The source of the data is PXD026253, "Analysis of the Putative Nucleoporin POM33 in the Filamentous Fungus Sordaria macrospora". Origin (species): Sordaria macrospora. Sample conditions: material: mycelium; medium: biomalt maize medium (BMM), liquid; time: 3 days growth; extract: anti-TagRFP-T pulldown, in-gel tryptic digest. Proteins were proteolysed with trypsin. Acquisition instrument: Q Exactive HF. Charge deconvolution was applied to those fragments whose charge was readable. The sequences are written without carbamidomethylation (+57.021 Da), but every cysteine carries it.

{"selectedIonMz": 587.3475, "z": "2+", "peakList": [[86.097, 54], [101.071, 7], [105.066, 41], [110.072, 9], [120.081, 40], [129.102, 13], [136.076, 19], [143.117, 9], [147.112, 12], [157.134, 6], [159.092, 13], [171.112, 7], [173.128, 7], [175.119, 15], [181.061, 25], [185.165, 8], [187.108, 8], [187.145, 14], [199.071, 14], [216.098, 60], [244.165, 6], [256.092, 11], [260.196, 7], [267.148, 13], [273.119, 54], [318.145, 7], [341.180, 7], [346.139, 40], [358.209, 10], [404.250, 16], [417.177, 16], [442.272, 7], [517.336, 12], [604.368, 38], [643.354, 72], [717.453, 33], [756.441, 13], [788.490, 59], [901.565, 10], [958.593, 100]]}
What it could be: {"SQGLALSLGSLK": 0.99}
Modifications: none | Molecular formula: C51H92N14O17 | Calculated monoisotopic mass: 1172.6765 Da | Error: +3.4 ppm | Share of listed intensity explained: 57% | Backbone bonds with an ion: 9 of 11 | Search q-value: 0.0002 | From protein: Coatomer subunit beta (SMACR_07343, A0A8S8ZH61) | Organism: Sordaria macrospora | Observed mass: 1172.680 Da
Interpreted peaks:
86.097: imm L/I
101.071: imm Q
129.102: y1-H2O
143.117: int(GL-CO)
147.112: y1
171.112: int(GL)
199.071: b2-NH3
216.098: b2
256.092: b3-NH3
260.196: y2
273.119: b3
404.250: y4
517.336: y5
604.368: y6
717.453: y7
788.490: y8
901.565: y9
958.593: y10